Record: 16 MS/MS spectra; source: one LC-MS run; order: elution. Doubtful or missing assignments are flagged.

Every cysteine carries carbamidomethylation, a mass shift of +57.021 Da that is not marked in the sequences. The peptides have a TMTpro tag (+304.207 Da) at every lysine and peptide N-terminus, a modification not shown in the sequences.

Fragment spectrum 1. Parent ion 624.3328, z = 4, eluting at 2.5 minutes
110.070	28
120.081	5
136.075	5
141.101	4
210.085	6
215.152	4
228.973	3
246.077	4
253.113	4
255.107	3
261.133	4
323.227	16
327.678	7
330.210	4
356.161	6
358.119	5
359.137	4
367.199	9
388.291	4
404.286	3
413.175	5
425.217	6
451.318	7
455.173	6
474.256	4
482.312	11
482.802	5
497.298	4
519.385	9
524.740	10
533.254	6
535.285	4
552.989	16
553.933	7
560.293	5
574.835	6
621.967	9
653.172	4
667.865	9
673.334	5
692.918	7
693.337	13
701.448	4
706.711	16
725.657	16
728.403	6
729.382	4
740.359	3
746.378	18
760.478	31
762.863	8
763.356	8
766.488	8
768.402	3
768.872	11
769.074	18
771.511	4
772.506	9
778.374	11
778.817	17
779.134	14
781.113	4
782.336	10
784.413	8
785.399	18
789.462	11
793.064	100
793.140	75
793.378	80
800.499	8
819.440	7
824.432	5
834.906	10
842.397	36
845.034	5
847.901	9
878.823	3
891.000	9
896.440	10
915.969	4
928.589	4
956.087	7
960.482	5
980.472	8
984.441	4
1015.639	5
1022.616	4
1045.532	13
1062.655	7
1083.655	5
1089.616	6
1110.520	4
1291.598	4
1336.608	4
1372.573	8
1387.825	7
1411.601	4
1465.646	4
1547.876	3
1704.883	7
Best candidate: unknown

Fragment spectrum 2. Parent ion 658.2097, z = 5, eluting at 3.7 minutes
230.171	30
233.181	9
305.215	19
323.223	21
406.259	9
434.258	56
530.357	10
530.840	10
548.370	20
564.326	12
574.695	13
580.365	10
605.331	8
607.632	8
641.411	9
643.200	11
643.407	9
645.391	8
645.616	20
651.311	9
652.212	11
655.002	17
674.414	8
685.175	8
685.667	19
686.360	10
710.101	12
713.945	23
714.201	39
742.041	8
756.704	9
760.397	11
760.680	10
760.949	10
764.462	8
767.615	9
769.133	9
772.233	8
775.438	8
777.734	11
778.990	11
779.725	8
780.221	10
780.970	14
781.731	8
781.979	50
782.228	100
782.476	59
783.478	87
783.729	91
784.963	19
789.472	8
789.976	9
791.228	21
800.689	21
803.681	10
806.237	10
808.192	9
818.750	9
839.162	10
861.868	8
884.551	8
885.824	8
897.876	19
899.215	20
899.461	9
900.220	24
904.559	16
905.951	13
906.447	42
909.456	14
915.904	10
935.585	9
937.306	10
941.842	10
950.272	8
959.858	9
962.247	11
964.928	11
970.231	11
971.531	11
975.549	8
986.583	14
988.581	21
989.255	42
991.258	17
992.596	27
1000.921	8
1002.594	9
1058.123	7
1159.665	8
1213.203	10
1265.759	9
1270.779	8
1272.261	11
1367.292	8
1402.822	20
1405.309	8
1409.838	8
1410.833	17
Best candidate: EPPKVEKPSVQSSKPK as its M+1 isotope, 55%
What each peak is:
783.478,y9^2+
434.258,b1
548.370,y2
305.215,whole tag
530.840,b4^2+
580.365,b5^2+
1265.759,y6-NH3
406.259,a1
1270.779,b6-H2O
1409.838,b15-NH3^2+
1058.123,b11-NH3^2+

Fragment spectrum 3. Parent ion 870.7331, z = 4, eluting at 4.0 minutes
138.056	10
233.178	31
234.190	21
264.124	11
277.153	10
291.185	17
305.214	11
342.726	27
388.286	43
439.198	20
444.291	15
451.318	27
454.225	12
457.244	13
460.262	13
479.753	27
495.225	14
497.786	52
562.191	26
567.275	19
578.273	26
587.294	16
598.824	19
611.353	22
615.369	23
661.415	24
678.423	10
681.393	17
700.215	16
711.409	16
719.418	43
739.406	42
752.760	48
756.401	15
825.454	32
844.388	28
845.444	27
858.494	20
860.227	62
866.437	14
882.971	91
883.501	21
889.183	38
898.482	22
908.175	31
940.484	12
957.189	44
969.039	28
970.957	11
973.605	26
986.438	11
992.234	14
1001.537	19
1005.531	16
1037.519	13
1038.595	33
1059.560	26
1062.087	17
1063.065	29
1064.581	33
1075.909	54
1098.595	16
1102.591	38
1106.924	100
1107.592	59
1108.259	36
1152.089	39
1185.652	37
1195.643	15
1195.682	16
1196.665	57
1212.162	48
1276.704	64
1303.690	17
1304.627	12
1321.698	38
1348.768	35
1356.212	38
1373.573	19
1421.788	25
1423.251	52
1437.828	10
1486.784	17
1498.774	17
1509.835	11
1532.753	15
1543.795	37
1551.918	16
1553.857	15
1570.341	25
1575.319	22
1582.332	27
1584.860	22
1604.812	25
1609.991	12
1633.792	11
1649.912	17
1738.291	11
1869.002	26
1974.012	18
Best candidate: RPMGQMKPDDSKPPVYGACK as its M+1 isotope, 90%
Formula: C128[13C]28H256N32[15N]8O41S3
Organism: Homo sapiens
Residues whose order the peaks leave open: R1-M6, P8-D9, S11-K12, V15-Y16, G17-A18
What each peak is:
882.971,b10^2+
719.418,b7^2+
739.406,y4
825.454,b9^2+
451.318,y1
661.415,a3
611.353,y2
1001.537,y6
1649.912,b9
1005.531,b6
1098.595,y7
1195.643,y8
305.214,whole tag
1437.828,b7

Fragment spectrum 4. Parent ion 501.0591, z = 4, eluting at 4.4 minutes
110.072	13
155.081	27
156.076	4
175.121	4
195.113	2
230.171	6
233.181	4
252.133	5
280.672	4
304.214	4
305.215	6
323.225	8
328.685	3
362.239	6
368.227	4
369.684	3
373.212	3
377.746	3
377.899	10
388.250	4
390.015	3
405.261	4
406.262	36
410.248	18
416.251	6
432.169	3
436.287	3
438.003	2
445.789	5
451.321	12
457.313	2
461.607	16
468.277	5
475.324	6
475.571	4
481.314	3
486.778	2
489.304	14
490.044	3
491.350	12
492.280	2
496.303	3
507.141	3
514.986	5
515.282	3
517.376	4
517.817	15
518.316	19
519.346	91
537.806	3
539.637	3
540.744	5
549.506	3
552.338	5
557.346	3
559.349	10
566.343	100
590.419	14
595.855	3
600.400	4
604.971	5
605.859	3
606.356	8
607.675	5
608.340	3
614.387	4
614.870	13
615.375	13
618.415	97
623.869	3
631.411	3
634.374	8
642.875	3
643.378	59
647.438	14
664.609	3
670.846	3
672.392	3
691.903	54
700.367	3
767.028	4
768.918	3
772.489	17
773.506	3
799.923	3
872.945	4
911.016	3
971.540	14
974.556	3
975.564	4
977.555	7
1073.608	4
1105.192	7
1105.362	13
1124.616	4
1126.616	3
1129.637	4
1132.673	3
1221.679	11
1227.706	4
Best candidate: TLVPGPPGSSRPVK as its M+1 isotope, 99%
Formula: C78[13C]14H156N20[15N]4O24
Organism: Homo sapiens
Residues whose order the peaks leave open: S10-R11, P12-V13
What each peak is:
566.343,y8^2+
618.415,b3
519.346,b2
643.378,y10^2+
691.903,y11^2+
406.262,b1
155.081,internal PG
518.316,y7^2+ iso1
410.248,y9^3+
772.489,b5
461.607,y11^3+
517.817,y7^2+
647.438,y3
489.304,y6^2+
590.419,a3
615.375,y9^2+ iso1
614.870,y9^2+
491.350,a2
451.321,y1
377.899,y8^3+
606.356,y9-NH3^2+
634.374,y10-H2O^2+
305.215,whole tag
445.789,y5^2+
252.133,internal PGP
600.400,b3-H2O
605.859,y9-H2O^2+
557.346,y8-H2O^2+
496.303,precursor-H2O^4+
195.113,internal PP

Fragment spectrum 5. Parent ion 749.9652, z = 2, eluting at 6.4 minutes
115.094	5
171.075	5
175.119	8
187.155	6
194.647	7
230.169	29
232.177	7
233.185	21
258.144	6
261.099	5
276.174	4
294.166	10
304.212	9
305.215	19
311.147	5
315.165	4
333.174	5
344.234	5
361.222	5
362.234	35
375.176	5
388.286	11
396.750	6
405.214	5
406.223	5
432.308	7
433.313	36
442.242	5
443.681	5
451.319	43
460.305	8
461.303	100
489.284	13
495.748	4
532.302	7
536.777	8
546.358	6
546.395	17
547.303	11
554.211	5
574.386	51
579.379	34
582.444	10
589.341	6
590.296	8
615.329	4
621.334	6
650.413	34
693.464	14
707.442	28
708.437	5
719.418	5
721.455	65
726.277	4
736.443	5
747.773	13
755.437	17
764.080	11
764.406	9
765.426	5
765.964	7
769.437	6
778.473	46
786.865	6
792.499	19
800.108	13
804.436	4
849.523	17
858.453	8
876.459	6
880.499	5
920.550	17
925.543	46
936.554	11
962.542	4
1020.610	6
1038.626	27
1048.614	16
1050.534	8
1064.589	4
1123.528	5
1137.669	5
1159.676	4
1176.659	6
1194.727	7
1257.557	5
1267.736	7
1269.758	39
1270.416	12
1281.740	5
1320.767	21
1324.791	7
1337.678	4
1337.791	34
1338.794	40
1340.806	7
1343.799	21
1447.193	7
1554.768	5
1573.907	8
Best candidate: GVIFAGAQK, 99%
Formula: C57[13C]14H117N13[15N]4O17
Organism: Homo sapiens
Specificity: one end was not made by the enzyme
Residues whose order the peaks leave open: none
What each peak is:
461.303,b2
721.455,b4
574.386,b3
925.543,y6
778.473,y5
451.319,y1
433.313,a2
362.234,b1
650.413,y3
579.379,y2
707.442,y4
1038.626,y7
305.215,whole tag
792.499,b5
546.395,a3
849.523,b6
920.550,b7
1048.614,b8
693.464,a4
1020.610,a8

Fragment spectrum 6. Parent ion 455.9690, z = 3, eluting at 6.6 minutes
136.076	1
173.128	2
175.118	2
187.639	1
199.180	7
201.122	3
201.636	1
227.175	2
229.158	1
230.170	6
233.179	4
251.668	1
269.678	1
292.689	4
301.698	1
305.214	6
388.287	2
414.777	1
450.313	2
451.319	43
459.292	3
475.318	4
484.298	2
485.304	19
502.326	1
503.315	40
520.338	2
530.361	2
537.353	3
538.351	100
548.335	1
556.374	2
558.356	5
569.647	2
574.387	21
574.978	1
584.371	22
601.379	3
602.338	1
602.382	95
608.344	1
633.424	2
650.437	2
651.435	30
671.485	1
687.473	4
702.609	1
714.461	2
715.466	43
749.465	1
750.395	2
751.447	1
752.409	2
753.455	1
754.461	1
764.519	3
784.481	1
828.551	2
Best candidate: PTVIISK, 80%
What each peak is:
538.351,y2
602.382,b3
715.466,b4
451.319,y1
503.315,b2
651.435,y3
584.371,b3-H2O
574.387,a3
485.304,b2-H2O
199.180,internal II-CO
305.214,whole tag
475.318,a2
687.473,a4
764.519,y4
201.122,internal TV
520.338,y2-H2O
173.128,internal TV-CO
633.424,y3-H2O
828.551,b5
227.175,internal II
269.678,y2^2+

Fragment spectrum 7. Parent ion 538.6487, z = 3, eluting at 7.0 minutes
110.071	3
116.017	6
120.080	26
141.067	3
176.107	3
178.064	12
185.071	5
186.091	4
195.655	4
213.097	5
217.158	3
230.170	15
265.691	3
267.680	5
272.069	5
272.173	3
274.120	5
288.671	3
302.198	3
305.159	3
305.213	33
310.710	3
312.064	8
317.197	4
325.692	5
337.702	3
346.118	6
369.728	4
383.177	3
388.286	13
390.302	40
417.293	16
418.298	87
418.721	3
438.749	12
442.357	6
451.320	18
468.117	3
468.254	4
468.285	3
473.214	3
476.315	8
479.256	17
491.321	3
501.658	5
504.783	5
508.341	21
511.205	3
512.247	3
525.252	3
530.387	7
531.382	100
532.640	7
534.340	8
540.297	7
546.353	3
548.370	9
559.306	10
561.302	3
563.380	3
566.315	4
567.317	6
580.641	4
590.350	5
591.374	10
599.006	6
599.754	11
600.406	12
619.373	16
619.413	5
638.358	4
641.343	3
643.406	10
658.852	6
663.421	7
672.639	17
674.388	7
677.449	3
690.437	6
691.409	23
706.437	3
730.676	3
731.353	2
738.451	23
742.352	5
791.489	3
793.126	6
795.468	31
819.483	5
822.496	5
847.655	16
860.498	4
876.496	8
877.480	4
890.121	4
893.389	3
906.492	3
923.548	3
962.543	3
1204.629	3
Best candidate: IICQGFT(-18.01)GK, 90%
Formula: C61[13C]14H122N14[15N]4O18S
Organism: Homo sapiens
Residues whose order the peaks leave open: none
What each peak is:
531.382,b2
418.298,b1
390.302,a1
305.213,whole tag
795.468,y5
120.080,Imm-F
691.409,b3
738.451,y4
508.341,y2
451.320,y1
591.374,y3
876.496,b5
663.421,a3
532.640,precursor-H2O^3+
346.118,internal CQG
274.120,internal IC
819.483,b4
369.728,y4^2+
141.067,internal T(-18.01)G
906.492,y6-NH3
491.321,y2-NH3

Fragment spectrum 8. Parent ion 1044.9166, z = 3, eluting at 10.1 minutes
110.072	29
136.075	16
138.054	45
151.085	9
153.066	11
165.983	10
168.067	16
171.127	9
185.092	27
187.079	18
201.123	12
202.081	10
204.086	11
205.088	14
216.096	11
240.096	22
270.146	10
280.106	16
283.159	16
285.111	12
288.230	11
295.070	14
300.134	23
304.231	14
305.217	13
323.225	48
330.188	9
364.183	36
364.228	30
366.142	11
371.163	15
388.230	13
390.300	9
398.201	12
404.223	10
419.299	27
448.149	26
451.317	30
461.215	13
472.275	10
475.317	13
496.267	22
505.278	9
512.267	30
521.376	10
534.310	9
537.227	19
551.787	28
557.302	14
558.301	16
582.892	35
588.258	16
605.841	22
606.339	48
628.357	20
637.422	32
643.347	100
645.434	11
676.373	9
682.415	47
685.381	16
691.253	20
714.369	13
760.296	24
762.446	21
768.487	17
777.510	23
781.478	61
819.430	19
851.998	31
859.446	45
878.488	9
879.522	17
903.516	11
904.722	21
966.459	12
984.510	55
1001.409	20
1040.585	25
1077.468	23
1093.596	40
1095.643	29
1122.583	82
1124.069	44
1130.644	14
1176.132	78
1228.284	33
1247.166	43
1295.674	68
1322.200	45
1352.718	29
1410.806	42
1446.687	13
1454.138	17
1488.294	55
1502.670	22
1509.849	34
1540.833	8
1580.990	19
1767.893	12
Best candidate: ITYVPITGGTPSMVTVDGTKTQTR as its M+1 isotope, 70%
What each peak is:
1176.132,y20^2+
781.478,b4
606.339,y8^2+ iso1
682.415,b3
1410.806,y10
1509.849,y11
1095.643,y7
605.841,y8^2+
136.075,Imm-Y
404.223,y3
390.300,a1
505.278,y4

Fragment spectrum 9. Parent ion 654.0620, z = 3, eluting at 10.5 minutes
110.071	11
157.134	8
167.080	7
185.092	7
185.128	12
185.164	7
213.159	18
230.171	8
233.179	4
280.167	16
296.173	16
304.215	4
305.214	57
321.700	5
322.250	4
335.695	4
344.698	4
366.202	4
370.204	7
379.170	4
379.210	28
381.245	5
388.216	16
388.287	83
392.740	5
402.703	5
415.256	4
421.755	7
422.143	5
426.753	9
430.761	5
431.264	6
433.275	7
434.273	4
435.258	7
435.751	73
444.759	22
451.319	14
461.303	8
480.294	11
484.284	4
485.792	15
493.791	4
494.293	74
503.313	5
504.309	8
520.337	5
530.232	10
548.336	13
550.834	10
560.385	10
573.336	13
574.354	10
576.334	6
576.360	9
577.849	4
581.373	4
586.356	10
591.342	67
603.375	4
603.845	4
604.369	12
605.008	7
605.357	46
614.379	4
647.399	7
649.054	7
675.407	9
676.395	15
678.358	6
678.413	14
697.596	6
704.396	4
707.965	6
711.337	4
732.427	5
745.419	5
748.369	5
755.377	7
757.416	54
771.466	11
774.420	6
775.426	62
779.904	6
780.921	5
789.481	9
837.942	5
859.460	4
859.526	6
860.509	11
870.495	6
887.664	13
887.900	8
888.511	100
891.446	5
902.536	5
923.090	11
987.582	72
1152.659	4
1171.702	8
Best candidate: QASPSIVIALAGN(-17.03)K, 75%
What each peak is:
888.511,b6
987.582,b7
591.342,b3
775.426,b5
305.214,whole tag
757.416,b5-H2O
605.357,y3
676.395,y4
451.319,y1
548.336,y2
573.336,b3-H2O
860.509,y6
789.481,y5
504.309,b2
1171.702,b9
433.275,b1
870.495,b6-H2O
430.761,y6^2+

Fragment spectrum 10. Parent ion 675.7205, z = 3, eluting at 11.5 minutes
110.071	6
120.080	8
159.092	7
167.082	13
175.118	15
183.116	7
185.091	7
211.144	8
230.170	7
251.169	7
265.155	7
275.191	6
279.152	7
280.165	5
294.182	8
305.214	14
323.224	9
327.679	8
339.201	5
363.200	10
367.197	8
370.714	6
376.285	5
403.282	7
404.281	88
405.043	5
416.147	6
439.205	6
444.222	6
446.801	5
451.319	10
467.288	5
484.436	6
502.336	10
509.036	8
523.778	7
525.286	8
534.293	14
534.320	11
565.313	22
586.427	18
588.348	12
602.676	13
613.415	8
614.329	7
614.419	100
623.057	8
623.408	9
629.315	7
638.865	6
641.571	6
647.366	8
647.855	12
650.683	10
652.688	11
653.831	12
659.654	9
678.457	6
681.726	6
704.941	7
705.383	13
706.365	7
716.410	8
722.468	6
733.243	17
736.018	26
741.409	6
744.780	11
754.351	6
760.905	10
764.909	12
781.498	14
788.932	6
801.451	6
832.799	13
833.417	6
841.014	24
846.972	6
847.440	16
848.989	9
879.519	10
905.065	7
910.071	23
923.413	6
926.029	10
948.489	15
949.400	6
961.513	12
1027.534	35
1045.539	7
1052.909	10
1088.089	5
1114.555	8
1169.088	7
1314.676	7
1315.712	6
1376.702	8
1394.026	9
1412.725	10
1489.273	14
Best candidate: VPLPSLS(-18.01)PTMQAGTIAR, 60%; else VPLPS(-18.01)LSPTMQAGTIAR, 20%; else VPLPSLSPT(-18.01)MQAGTIAR, 5%
Same sequence; the site is what is uncertain.
Organism: Homo sapiens
What each peak is under the best match:
614.419,b3
404.281,b1
1027.534,y10-H2O
586.427,a3
847.440,y8
175.118,y1
948.489,y9
305.214,whole tag
588.348,y6
367.197,internal PSLS(-18.01)
716.410,y7
1114.555,y11
614.329,y12^2+
1314.676,y13
706.365,y14^2+
1045.539,y10
376.285,a1
280.165,internal LS(-18.01)P

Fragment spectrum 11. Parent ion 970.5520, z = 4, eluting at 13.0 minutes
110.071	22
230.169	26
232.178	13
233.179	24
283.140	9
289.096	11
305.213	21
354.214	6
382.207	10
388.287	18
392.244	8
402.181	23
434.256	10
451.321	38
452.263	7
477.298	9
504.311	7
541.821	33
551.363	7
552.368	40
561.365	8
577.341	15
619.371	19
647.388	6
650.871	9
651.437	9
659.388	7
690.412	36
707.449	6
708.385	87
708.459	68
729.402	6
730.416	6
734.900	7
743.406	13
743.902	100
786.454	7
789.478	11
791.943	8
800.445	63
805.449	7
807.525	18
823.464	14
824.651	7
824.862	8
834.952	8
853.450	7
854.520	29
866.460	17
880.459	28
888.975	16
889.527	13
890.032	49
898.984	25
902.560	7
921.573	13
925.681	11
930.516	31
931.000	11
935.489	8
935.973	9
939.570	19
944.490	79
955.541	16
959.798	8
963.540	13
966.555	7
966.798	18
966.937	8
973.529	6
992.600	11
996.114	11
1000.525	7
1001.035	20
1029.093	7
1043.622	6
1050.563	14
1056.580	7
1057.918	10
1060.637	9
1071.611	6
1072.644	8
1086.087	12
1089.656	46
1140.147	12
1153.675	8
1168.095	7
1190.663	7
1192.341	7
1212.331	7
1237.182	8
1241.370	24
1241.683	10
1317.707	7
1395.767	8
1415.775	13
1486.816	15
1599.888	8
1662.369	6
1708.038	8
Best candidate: SKEEAFDAICQLVAGKEPANVGVTK as its M+1 isotope, 99%
Formula: C147[13C]28H289N35[15N]8O51S
Organism: Homo sapiens
Residues whose order the peaks leave open: K2-E3, G15-E17
What each peak is:
743.902,b8^2+
708.385,b7^2+
944.490,b11^2+
708.459,y4
800.445,b9^2+
890.032,y12^2+
1089.656,y8
552.368,y2
451.321,y1
690.412,internal AGKE
541.821,b4^2+
930.516,b17^3+
854.520,y11^2+
880.459,b10^2+
402.181,internal ICQ
305.213,whole tag
1001.035,b12^2+
619.371,internal GKE
939.570,y13^2+
807.525,y5
577.341,b5^2+
1486.816,b8
1050.563,b13^2+
921.573,y6
1415.775,b7
1140.147,y16^2+
1086.087,b14^2+
289.096,internal CQ
996.114,y14^2+
992.600,y7
382.207,internal PANV
283.140,internal PAN
935.973,b11-NH3^2+
651.437,y3
650.871,b6^2+
477.298,b3^2+
392.244,b1
1708.038,y11
1599.888,b9
1072.644,y8-NH3
791.943,b9-NH3^2+
1153.675,b5
561.365,internal AGK
935.489,b11-H2O^2+
734.900,b8-H2O^2+

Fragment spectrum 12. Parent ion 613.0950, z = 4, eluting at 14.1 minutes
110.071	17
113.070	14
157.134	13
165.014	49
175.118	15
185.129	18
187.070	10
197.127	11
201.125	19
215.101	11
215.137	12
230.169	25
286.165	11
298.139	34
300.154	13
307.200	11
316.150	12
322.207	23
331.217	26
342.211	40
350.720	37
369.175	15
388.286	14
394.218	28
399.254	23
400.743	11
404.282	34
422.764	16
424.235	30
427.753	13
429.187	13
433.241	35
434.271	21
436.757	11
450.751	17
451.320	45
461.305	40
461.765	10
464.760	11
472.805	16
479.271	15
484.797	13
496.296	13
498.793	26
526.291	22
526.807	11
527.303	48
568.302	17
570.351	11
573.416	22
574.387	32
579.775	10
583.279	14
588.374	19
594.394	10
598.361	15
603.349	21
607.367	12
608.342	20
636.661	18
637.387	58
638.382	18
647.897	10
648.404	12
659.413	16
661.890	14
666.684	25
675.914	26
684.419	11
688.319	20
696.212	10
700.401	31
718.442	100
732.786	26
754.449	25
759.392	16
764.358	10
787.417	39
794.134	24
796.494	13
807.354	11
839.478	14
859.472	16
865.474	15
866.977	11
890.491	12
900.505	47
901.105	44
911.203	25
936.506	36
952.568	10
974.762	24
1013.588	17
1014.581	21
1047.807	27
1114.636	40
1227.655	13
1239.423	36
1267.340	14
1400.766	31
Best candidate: VGLSGM(+15.99)AIADVTLLSGFHALR as its M+1 isotope, 99%
Formula: C103[13C]7H183N27[15N]2O31S
Residues whose order the peaks leave open: S4-G5, I8-D10, G16-F17, H18-L20
What each peak is:
718.442,b5
900.505,y8
342.211,y3-NH3
1114.636,y10
461.305,b2
787.417,y7
936.506,b7
404.282,b1
298.139,internal DVT-H2O
574.387,b3
700.401,y6
394.218,y7^2+
498.793,y9-NH3^2+
608.342,precursor-H2O^4+
450.751,y8^2+
1013.588,y9
110.071,Imm-H
598.361,y11-H2O^2+
865.474,b6
479.271,y4-NH3
175.118,y1
496.296,y4
429.187,internal SGFH
300.154,internal IAD
316.150,internal DVT
607.367,y11^2+

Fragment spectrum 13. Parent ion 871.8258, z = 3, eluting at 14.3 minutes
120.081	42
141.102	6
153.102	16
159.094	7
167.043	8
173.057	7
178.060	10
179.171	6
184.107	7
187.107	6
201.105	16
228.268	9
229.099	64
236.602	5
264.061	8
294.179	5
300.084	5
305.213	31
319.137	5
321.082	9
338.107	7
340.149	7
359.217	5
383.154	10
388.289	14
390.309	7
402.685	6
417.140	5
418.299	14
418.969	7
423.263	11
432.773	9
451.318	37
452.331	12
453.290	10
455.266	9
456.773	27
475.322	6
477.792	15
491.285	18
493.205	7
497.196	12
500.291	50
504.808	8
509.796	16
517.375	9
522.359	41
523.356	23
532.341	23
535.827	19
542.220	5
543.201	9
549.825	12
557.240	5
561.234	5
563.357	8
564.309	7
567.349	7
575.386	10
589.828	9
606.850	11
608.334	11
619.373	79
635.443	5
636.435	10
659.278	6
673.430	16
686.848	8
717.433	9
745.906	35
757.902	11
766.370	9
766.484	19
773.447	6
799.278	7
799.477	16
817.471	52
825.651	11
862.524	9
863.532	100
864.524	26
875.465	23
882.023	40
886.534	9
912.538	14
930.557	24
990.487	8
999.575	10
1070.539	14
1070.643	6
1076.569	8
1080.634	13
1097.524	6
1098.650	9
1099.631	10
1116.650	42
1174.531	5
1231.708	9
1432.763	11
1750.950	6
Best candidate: LNSPTLSVNSDGFIPMLAK as its M+1 isotope, 99%
Formula: C105[13C]14H196N24[15N]4O34S
Organism: Homo sapiens
Residues whose order the peaks leave open: P4-T5, S7-V8, N9-D11, G12-I14
What each peak is:
863.532,y5
619.373,b3
817.471,b5
1116.650,b8
120.081,Imm-F
522.359,y2
451.318,y1
305.213,whole tag
930.557,b6
532.341,b2
766.484,y4
799.477,b5-H2O
912.538,b6-H2O
418.299,b1
1432.763,b11
999.575,b7-H2O
1099.631,b8-NH3
455.266,internal IPML
1098.650,b8-H2O
390.309,a1
635.443,y3

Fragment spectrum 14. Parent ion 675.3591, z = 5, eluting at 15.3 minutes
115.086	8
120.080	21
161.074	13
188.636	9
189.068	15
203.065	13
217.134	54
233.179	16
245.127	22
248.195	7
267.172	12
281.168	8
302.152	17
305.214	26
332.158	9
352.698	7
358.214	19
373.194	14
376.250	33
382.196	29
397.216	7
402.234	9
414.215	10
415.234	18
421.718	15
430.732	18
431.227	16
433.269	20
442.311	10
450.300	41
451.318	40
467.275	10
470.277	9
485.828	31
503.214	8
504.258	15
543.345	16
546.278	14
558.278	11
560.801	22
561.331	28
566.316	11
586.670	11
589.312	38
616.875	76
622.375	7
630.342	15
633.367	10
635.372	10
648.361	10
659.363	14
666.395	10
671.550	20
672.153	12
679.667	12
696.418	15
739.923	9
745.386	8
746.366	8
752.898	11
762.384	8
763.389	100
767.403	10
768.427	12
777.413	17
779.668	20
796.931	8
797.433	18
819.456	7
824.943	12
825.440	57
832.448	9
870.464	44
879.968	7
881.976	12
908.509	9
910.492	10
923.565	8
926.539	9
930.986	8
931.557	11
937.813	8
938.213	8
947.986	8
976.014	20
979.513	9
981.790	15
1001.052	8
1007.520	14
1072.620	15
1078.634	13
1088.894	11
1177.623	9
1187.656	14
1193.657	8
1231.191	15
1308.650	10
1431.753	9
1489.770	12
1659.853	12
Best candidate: AGQSDPFLGMIMGLGGGMDFDSKK as its M+1 isotope, 99%
Formula: C130[13C]21H242N30[15N]6O43S3
Organism: Homo sapiens
Residues whose order the peaks leave open: P6-F7, L8-G9, G17-D19
What each peak is:
763.389,b5
616.875,y5^2+
825.440,y10^2+
217.134,internal PF-CO
870.464,y19^3+
451.318,y1
376.250,b1
485.828,y3^2+
561.331,b3
305.214,whole tag
245.127,internal PF
120.080,Imm-F
671.550,precursor-H2O^5+
976.014,y13^2+
433.269,b2
358.214,internal PFL
415.234,internal PFLG
797.433,y9^2+ iso1
302.152,internal LGM
543.345,y4^2+
630.342,b4-H2O
189.068,internal GM
1007.520,b7
161.074,internal GM-CO
203.065,internal SD
768.427,y8^2+
1489.770,y23-H2O^2+
881.976,y11^2+
910.492,y12^2+
648.361,b4
442.311,y2^2+
1308.650,b10
1177.623,b9
979.513,a7
746.366,b5-NH3
745.386,b5-H2O
937.813,y21^3+
796.931,y9^2+

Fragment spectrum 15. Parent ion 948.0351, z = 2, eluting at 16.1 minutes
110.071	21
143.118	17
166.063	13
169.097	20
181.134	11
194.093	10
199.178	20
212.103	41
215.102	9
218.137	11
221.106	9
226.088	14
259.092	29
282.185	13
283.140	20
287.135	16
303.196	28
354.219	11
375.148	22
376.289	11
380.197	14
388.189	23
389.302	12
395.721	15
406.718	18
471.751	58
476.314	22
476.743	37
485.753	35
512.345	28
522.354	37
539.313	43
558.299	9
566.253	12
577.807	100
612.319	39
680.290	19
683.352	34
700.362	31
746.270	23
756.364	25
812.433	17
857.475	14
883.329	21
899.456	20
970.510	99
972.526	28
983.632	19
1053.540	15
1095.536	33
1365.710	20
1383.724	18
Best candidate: YAICSALAASALPALV, 70%
What each peak is:
970.510,b6
539.313,b2
512.345,y5
1365.710,b11-H2O
899.456,b5
1383.724,b11
812.433,b4

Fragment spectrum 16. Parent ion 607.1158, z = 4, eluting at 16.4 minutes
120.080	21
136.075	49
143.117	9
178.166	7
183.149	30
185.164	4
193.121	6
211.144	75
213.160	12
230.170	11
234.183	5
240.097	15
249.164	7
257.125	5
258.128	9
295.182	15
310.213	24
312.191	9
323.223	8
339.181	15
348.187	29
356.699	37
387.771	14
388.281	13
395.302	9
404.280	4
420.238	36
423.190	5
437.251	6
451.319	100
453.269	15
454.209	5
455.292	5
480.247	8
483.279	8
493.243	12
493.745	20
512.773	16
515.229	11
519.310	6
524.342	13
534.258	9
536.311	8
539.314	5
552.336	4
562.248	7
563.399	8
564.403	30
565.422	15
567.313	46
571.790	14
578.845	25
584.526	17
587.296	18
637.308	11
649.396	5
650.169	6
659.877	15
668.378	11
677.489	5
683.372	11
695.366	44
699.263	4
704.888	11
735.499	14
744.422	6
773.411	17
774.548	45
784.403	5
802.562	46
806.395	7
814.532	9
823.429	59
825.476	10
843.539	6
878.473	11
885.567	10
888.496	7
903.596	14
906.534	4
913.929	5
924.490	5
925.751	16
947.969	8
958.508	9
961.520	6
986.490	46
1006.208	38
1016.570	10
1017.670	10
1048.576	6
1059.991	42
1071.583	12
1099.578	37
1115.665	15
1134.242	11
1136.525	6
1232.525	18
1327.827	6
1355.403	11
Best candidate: DFQQYLPLVIEPLIK as its M+1 isotope, 99%
Formula: C104[13C]14H188N20[15N]4O29
Organism: Homo sapiens
Residues whose order the peaks leave open: P7-I10
What each peak is:
451.319,y1
823.429,b4
136.075,Imm-Y
567.313,b2
986.490,b5
774.548,y4
695.366,b3
1099.578,b6
420.238,b1
564.403,y2
310.213,internal PLV
120.080,Imm-F
453.269,internal IEPL
903.596,y5
387.771,y4^2+
1071.583,a6
885.567,y5-H2O
806.395,b4-NH3
649.396,internal PLVIEP
539.314,a2
677.489,y3
552.336,internal PLVIE

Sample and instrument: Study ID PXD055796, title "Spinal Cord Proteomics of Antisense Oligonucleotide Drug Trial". Taxon: Homo sapiens. Sample conditions: run type: fraction series; material: spinal cord tissue; extract: high-pH reversed-phase peptide fraction; fraction: 28. Proteins were proteolysed with trypsin. The instrument was Orbitrap Astral, and the fragmentation method was HCD.